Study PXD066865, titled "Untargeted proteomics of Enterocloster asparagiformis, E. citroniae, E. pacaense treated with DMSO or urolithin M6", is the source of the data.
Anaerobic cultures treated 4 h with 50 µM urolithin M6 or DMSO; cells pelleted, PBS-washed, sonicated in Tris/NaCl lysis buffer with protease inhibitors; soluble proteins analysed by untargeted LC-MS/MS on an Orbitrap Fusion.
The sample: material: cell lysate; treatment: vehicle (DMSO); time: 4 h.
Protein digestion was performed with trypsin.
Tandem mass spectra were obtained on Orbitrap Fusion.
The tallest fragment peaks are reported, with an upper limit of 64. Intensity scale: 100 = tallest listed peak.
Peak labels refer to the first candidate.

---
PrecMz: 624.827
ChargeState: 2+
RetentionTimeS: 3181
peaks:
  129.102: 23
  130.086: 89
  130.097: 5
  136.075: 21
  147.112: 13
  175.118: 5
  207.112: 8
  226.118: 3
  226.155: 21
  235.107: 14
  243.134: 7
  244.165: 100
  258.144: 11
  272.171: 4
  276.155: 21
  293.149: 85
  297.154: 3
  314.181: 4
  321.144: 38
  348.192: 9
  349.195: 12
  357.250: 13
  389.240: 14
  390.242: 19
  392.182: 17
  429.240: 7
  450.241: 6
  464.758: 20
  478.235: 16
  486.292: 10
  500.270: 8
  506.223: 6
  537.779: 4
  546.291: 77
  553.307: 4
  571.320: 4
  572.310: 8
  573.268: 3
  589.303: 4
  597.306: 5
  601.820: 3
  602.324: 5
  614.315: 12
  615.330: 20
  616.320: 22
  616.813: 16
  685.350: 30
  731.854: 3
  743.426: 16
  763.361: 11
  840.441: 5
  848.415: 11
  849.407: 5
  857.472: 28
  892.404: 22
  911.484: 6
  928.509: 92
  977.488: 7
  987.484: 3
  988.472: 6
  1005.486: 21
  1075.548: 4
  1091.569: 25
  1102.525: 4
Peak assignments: none made
Best candidate: unassigned